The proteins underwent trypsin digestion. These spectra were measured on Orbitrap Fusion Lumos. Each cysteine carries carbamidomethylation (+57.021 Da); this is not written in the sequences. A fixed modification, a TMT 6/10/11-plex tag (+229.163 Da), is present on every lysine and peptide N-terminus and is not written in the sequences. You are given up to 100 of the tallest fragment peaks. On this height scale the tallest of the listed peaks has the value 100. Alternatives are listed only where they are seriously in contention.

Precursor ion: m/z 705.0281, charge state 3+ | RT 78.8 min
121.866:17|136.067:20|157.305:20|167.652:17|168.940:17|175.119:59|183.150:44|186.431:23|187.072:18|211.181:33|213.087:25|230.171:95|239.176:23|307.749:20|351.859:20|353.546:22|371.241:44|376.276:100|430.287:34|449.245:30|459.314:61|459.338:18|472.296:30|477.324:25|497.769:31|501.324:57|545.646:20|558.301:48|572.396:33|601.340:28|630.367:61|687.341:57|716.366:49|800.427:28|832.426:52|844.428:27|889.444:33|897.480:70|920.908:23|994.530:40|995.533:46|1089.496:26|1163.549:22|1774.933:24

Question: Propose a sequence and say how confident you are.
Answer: SLAESDGETPPIEGPGATR (prob. 99%)

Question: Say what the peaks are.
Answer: y1 at 175.119, intact tag at 230.171, b2 at 430.287, y9++ at 449.245, y10++ at 497.769, b3 at 501.324, y6 at 558.301, b4 at 630.367, y7 at 687.341, y8 at 800.427, b6 at 832.426, b7 at 889.444, y9 at 897.480, y10 at 994.530, y10 isotope at 995.533

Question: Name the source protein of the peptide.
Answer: Microtubule-associated serine/threonine-protein kinase 1 (Mast1, Q9R1L5), residues 1308 to 1326.

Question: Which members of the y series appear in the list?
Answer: y1, y6, y7, y8, y9 and y10.